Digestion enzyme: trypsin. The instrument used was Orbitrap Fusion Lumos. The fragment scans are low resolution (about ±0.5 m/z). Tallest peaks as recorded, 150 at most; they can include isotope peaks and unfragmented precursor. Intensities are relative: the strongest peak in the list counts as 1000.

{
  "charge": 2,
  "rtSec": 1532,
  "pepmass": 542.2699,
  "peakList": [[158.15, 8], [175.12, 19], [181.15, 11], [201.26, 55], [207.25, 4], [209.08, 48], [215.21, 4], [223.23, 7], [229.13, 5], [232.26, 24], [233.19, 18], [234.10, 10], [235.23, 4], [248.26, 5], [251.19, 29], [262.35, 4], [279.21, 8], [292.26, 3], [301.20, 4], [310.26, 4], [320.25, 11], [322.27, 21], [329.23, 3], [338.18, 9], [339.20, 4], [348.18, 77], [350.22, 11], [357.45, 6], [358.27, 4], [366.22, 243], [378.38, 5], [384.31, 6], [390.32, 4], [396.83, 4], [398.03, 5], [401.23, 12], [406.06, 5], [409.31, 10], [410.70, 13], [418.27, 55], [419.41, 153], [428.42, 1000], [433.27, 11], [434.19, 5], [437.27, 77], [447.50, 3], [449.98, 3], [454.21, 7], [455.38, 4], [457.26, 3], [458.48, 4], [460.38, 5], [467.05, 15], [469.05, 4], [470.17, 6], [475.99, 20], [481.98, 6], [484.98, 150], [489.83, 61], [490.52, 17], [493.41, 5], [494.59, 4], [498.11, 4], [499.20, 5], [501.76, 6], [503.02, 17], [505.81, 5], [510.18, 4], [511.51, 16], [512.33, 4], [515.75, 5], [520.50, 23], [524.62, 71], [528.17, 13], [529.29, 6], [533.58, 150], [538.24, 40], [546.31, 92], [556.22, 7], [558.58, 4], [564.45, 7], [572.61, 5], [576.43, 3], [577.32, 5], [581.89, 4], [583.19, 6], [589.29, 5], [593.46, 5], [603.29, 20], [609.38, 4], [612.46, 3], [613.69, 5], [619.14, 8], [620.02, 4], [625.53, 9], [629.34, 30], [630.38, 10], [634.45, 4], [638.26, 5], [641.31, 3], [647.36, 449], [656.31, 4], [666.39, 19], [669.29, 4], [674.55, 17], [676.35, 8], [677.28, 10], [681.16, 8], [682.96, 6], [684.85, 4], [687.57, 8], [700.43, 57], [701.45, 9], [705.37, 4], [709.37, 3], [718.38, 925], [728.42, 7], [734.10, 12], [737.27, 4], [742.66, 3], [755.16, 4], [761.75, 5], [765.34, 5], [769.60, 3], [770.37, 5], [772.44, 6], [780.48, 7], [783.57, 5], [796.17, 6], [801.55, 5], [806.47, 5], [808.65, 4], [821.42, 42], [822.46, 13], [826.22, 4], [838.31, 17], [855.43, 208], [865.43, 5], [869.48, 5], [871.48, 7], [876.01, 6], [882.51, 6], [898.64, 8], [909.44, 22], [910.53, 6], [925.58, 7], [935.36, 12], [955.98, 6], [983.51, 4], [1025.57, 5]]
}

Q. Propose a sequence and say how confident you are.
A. DLHATQWGR
ID confidence: firm

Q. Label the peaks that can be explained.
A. 232.26: y2, 418.27: y3, 546.31: y4, 647.36: y5, 718.38: y6, 855.43: y7, 428.42: y7^2, 484.98: y8^2, 366.22: b3, 437.27: b4, 538.24: b5, 909.44: b8, 629.34: y5-H2O, 700.43: y6-H2O, 419.41: y7-H2O^2, 348.18: b3-H2O, 201.26: a2, 533.58: prec-H2O^2, 630.38: y5-H2O 13C, 701.45: y6-H2O 13C, 910.53: b8 13C

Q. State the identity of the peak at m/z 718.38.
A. What appears at m/z 718.38 is y6, namely the last 6 residues (ATQWGR), charge 1+.

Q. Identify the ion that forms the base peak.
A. You are looking at y7^2 at m/z 428.42, which corresponds to the last 7 residues (HATQWGR), charge 2+.

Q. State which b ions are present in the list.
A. b3, b4, b5 and b8.

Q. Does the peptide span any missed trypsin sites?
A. Zero.